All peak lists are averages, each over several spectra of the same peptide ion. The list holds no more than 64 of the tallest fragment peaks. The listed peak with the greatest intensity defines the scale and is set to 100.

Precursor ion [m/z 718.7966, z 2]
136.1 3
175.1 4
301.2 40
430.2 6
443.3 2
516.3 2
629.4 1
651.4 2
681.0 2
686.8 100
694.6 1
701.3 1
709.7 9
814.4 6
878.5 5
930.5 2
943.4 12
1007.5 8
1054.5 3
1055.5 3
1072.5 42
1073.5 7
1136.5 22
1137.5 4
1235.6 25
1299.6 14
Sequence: HYEEQNENAM(ox)R - 0.99
PTMs: oxidation on M10
Molecular formula: C57H85N19O23S
Species: Escherichia coli
Interpreted peaks: 301.2 (b2) | 1136.5 (y9) | 1299.6 (y10) | 709.7 (precursor-H2O²⁺) | 1007.5 (y8) | 430.2 (b3) | 878.5 (y7) | 1137.5 (y9 iso1) | 175.1 (y1) | 136.1 (imm. Y) | 930.5 (b7)

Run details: Organism of origin: Escherichia coli. The data were collected using HCD fragmentation. Low-resolution MS/MS; allow 0.5 m/z on fragment masses.